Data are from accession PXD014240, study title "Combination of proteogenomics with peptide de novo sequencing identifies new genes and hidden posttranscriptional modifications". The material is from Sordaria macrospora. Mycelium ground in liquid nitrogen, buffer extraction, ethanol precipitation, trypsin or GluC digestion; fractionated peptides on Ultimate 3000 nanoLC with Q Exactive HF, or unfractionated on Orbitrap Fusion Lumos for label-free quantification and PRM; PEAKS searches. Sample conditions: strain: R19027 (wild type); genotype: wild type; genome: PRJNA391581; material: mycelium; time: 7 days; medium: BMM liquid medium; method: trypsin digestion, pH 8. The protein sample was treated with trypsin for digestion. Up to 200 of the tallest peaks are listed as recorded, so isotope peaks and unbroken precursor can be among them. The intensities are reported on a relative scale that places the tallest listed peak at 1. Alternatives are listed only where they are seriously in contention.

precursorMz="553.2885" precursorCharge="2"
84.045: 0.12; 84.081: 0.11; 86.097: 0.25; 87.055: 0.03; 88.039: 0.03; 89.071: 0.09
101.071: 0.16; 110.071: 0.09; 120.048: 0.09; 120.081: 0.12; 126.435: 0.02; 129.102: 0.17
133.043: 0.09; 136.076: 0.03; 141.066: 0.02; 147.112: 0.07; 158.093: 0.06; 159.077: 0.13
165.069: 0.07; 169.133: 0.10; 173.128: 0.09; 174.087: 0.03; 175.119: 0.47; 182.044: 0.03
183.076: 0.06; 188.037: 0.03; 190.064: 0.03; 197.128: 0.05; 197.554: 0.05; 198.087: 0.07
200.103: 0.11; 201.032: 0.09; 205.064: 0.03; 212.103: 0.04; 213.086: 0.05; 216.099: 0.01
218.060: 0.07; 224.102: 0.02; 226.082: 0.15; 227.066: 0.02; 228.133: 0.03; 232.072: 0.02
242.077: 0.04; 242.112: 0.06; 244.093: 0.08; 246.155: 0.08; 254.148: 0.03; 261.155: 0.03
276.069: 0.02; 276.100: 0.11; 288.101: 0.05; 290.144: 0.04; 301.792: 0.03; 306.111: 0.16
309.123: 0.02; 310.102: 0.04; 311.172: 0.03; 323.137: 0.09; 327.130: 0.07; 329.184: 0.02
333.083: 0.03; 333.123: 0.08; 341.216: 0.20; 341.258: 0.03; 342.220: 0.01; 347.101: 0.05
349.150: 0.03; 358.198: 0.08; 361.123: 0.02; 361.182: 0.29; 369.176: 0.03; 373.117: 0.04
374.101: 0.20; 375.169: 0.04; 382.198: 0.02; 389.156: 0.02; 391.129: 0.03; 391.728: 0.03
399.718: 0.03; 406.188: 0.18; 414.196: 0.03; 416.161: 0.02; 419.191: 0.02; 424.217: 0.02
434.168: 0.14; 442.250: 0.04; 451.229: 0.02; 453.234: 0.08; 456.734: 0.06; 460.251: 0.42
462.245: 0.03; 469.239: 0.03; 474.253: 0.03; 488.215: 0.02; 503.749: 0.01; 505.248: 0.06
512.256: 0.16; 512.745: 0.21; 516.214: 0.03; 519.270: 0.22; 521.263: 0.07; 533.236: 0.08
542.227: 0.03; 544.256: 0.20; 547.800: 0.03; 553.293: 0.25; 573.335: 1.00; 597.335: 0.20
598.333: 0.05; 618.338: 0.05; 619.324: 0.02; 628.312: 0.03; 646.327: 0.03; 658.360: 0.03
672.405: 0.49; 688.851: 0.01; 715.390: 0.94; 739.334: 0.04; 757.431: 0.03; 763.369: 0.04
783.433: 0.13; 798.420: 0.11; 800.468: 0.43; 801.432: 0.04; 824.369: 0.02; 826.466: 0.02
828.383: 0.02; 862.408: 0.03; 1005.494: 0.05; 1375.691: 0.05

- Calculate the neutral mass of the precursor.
  The m/z less the proton mass (1.00728), all multiplied by 2, is 1104.562 Da.

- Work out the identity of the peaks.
  175.119 y1+ +R, 290.144 y2+ +D, 361.182 y3+ +A, 460.251 y4+ +V, 573.335 y5+ +I, 672.405 y6+ +V, 800.468 y7+ +Q, 474.253 y8++ +M(+15.99), 159.077 b2+ +TG, 306.111 b3+ +M(+15.99), 434.168 b4+ +Q, 533.236 b5+ +V, 646.327 b6+ +I, 158.093 y1-NH3+, 783.433 y7-NH3+, 391.728 y7-H2O++, 442.250 y8-CH4SO++, 141.066 b2-H2O+, 242.112 b3-CH4SO+, 288.101 b3-H2O+, 416.161 b4-H2O+, 469.239 b5-CH4SO+, 516.214 b5-NH3+, 628.312 b6-H2O+, 798.420 b8-H2O+, 333.123 internal GM(+15.99)Q, 341.216 internal QVI, 375.169 internal M(+15.99)QV, 84.045 Q-NH3 immonium, 86.097 L/I immonium, 88.039 D immonium, 101.071 Q immonium, 342.220 internal QVI iso1

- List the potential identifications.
  TGM(+15.99)QVIVADR
Reliability: almost certain
Alternatives: none close

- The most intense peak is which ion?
  The peak at m/z 573.335 comes from y5+, that is, the last 5 residues (IVADR), charge 1+.

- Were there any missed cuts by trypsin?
  It has none.